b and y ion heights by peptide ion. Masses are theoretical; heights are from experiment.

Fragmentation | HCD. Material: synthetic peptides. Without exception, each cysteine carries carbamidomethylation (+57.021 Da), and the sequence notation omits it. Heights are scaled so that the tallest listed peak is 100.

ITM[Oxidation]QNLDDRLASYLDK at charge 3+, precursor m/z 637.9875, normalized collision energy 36
147.113 75 y(1)
215.139 36 b(2)
262.140 100 y(2)
375.224 38 y(3)
483.274 20 y(8) 2+
538.287 16 y(4)
540.788 81 y(9) 2+
552.261 2 b(9) 2+
598.301 21 y(10) 2+
604.276 9 b(5)
625.319 22 y(5)
654.843 20 y(11) 2+
696.356 13 y(6)
711.865 44 y(12) 2+
717.360 9 b(6)
775.894 42 y(13) 2+
809.440 8 y(7)
832.387 4 b(7)
849.412 29 y(14) 2+
899.936 22 y(15) 2+
965.541 11 y(8)
1080.568 10 y(9)
1195.595 12 y(10)
1308.679 6 y(11)
1422.722 9 y(12)
1537.732 1 b(13)
1550.781 2 y(13)

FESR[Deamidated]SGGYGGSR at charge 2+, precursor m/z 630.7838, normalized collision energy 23
175.119 4 y(1)
262.151 3 y(2)
277.118 69 b(2)
319.172 6 y(3)
364.150 17 b(3)
376.194 20 y(4)
449.212 5 y(9) 2+
492.728 47 y(10) 2+
521.235 11 b(4)
539.257 7 y(5)
557.250 6 y(11) 2+
596.279 15 y(6)
608.267 8 b(5)
653.300 51 y(7)
722.310 4 b(7)
740.332 100 y(8)
885.374 2 b(8)
897.417 11 y(9)
984.449 47 y(10)
1113.492 1 y(11)

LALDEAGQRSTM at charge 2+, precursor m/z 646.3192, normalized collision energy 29
150.058 10 y(1)
185.128 74 b(2)
251.106 7 y(2)
298.213 12 b(3)
413.239 15 b(4)
477.754 6 b(9) 2+
494.239 15 y(4)
542.282 6 b(5)
554.259 13 y(10) 2+
613.319 3 b(6)
622.298 9 y(5)
679.319 74 y(6)
750.356 69 y(7)
879.399 52 y(8)
954.500 6 b(9)
994.426 100 y(9)
1041.532 7 b(10)
1107.510 53 y(10)
1142.580 5 b(11)
1178.547 19 y(11)

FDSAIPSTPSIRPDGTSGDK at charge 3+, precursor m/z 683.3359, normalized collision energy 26
263.103 3 b(2)
350.135 3 b(3)
421.172 8 b(4)
534.256 7 b(5)
564.262 1 y(6)
615.310 3 y(12) 2+
665.833 1 y(13) 2+
709.350 2 y(14) 2+
757.876 100 y(15) 2+
814.418 8 y(16) 2+
849.936 2 y(17) 2+
893.453 6 y(18) 2+
950.966 1 y(19) 2+

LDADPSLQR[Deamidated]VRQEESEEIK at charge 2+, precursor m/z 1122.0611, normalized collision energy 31
147.113 8 y(1)
229.118 6 b(2)
260.197 20 y(2)
389.239 8 y(3)
415.182 8 b(4)
518.282 2 y(4)
605.314 15 y(5)
712.351 8 b(7)
734.357 8 y(6)
840.410 3 b(8)
863.399 8 y(7)
914.974 100 y(15) 2+
991.458 11 y(8)
992.466 9 b(17) 2+
1008.006 15 y(17) 2+
1147.559 2 y(9)

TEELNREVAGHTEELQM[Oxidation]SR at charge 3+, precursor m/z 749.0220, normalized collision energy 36
175.119 14 y(1)
231.098 41 b(2)
262.151 7 y(2)
360.140 21 b(3)
409.186 3 y(3)
436.709 7 b(7) 2+
486.243 2 b(8) 2+
537.245 14 y(4)
573.764 10 y(9) 2+
602.275 3 y(10) 2+
618.802 29 b(11) 2+
637.793 2 y(11) 2+
650.329 17 y(5)
669.326 16 b(12) 2+
687.328 3 y(12) 2+
733.847 13 b(13) 2+
779.372 19 y(6)
798.368 22 b(14) 2+
854.910 12 b(15) 2+
872.411 17 b(7)
886.921 3 y(15) 2+
908.414 28 y(7)
943.463 17 y(16) 2+
971.479 23 b(8)
1007.984 6 y(17) 2+
1009.462 36 y(8)
1042.516 23 b(9)
1099.538 100 b(10)
1236.597 12 b(11)

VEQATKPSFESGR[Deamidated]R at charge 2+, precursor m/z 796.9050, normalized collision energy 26
175.119 10 y(1)
229.118 2 b(2)
357.177 18 b(3)
428.214 15 b(4)
476.258 7 y(4)
529.262 28 b(5)
532.778 7 y(9) 2+
605.300 2 y(5)
618.820 3 y(11) 2+
657.357 14 b(6)
682.849 35 y(12) 2+
747.371 10 y(13) 2+
936.453 100 y(8)
1064.548 13 y(9)
1165.596 14 y(10)
1236.633 7 y(11)

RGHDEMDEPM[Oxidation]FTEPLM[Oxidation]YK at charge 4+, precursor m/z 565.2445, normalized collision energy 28
147.113 5 y(1)
233.611 7 b(4) 2+
298.133 17 b(5) 2+
310.176 5 y(2)
324.128 2 b(8) 3+
334.178 16 y(5) 2+
351.189 4 b(3)
356.479 6 b(9) 3+
363.653 4 b(6) 2+
405.490 13 b(10) 3+
421.167 33 b(7) 2+
457.212 6 y(3)
466.216 6 b(4)
485.688 100 b(8) 2+
488.196 11 b(12) 3+
534.214 48 b(9) 2+
570.296 4 y(4)
595.258 6 b(5)
607.732 51 b(10) 2+
667.348 66 y(5)
681.266 2 b(11) 2+
726.299 5 b(6)
796.391 14 y(6)
841.326 9 b(7)
897.439 15 y(7)
970.368 19 b(8)
1044.507 11 y(8)

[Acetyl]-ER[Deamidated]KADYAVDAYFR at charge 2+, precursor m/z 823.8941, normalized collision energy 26
175.119 11 y(1)
329.146 11 b(2)
485.251 5 y(3)
528.278 13 b(4)
556.288 28 y(4)
643.305 16 b(5)
659.825 100 y(11) 2+
671.315 23 y(5)
738.367 44 y(12) 2+
770.383 18 y(6)
806.368 14 b(6)
841.420 28 y(7)
1004.484 33 y(8)
1091.500 12 b(9)
1119.510 45 y(9)
1190.548 78 y(10)
1318.643 34 y(11)

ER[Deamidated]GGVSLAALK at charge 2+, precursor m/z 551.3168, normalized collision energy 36
147.113 92 y(1)
260.197 52 y(2)
331.234 33 y(3)
401.178 11 b(4)
402.271 22 y(4)
486.795 13 y(10) 2+
515.355 17 y(5)
602.387 72 y(6)
701.456 16 y(7)
758.477 12 y(8)
771.400 48 b(8)
815.499 61 y(9)
842.437 100 b(9)
955.521 28 b(10)

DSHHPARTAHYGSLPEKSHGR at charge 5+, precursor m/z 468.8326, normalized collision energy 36
175.119 33 y(1)
185.103 21 y(3) 2+
203.066 2 b(2)
228.619 18 y(4) 2+
232.140 32 y(2)
292.667 8 y(5) 2+
340.125 40 b(3)
357.188 2 y(6) 2+
369.199 44 y(3)
370.844 2 b(10) 3+
405.714 57 y(7) 2+
444.206 3 b(12) 3+
456.231 100 y(4)
477.184 31 b(4)
480.244 2 y(13) 3+
487.234 10 b(9) 2+
505.773 2 y(9) 2+
534.283 8 y(10) 2+
555.763 17 b(10) 2+
584.326 56 y(5)
615.815 4 y(11) 2+
709.321 6 b(13) 2+
713.369 19 y(6)
770.387 4 y(14) 2+
810.422 45 y(7)
973.460 6 b(9)

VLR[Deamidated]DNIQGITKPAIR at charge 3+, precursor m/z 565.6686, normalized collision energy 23
213.160 43 b(2)
343.221 1 y(6) 2+
370.245 7 b(3)
428.274 5 y(8) 2+
456.293 9 y(4)
492.303 9 y(9) 2+
548.846 6 y(10) 2+
584.388 2 y(5)
605.867 16 y(11) 2+
663.380 100 y(12) 2+
685.436 5 y(6)
741.923 98 y(13) 2+
798.465 10 y(14) 2+
855.541 5 y(8)
983.600 2 y(9)

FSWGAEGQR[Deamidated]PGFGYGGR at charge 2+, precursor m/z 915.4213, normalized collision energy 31
232.140 1 y(2)
289.162 7 y(3)
452.225 3 y(4)
509.247 9 y(5)
549.246 2 b(5)
656.315 2 y(6)
678.288 4 b(6)
713.337 3 y(7)
810.389 100 y(8)
863.368 3 b(8)
967.474 9 y(9)
1095.533 2 y(10)
1152.554 15 y(11)
1281.597 5 y(12)
1409.656 2 y(14)